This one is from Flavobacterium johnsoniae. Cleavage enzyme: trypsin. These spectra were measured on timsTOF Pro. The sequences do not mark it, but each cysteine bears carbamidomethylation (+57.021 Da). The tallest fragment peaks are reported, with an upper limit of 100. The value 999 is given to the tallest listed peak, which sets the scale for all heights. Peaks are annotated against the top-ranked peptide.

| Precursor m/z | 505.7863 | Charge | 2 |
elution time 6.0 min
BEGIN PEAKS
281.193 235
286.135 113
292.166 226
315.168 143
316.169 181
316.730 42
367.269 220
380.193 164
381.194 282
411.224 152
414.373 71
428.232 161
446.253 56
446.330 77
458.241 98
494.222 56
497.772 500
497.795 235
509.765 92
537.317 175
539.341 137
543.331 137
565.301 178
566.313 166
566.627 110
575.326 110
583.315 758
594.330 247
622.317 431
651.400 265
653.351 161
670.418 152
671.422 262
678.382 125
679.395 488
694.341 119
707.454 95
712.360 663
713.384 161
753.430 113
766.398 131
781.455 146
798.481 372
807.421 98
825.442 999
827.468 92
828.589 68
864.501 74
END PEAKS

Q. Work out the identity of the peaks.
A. 446.253 is y4 | 583.315 is y5 | 292.166 is y5++ | 712.360 is y6 | 825.442 is y7 | 565.301 is b5 | 678.382 is b6 | 807.421 is b7 | 315.168 is y3-H2O | 694.341 is y6-H2O | 281.193 is b3-H2O | 411.224 is b4-NH3

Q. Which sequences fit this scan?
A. GKLEHIEGK
Chance of being right: 0.99
Other possibilities: none close

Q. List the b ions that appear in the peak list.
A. b5, b6 and b7.

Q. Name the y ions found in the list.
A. y4, y5, y6 and y7.

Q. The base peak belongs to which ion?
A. The ion observed at m/z 825.442 is y7. It represents the last 7 residues (LEHIEGK), charge 1+.